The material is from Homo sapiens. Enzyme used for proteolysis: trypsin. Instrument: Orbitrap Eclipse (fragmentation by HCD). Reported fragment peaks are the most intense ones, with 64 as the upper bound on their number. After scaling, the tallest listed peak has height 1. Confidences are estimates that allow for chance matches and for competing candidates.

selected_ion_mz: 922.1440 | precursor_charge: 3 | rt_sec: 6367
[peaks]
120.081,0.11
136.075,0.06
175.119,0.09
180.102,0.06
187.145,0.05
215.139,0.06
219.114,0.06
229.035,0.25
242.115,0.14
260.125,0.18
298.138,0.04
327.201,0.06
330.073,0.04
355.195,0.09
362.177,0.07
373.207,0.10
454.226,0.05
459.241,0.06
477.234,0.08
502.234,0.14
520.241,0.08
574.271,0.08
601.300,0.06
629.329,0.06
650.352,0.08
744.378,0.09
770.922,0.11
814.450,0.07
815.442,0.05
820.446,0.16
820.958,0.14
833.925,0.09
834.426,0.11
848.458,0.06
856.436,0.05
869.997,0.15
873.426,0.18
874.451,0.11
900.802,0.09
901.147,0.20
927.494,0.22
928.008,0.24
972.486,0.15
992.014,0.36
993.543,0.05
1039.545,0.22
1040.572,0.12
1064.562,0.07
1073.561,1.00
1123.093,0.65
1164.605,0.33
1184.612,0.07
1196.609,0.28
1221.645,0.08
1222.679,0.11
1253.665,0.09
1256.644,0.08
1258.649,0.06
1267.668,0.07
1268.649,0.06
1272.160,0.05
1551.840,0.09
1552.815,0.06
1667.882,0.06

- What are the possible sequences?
  1) SATLM[Oxidation]VYEDVVQIVSGFQGARPQPR (99%)

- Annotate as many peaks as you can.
  120.081,F immonium
136.075,Y immonium
175.119,y1
187.145,int. TL-CO
215.139,int. TL
242.115,b3-H2O
260.125,b3
327.201,y5++
355.195,b4-H2O
362.177,int. TLM[Oxidation]
373.207,b4
502.234,b5-H2O
520.241,b5
601.300,b6-H2O
650.352,y12++
770.922,y14++
820.446,y15++
869.997,y16++
927.494,y17++
992.014,y18++
1039.545,y9-NH3
1064.562,y19-H2O++
1073.561,y19++
1123.093,y20++
1164.605,y21-CH4SO++
1196.609,y21++

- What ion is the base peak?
  You are looking at y19++ at m/z 1073.561, which corresponds to the last 19 residues (YEDVVQIVSGFQGARPQPR), charge 2+.

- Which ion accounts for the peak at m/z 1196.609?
  Peak m/z 1196.609 -> y21++: the last 21 residues (MVYEDVVQIVSGFQGARPQPR), charge 2+.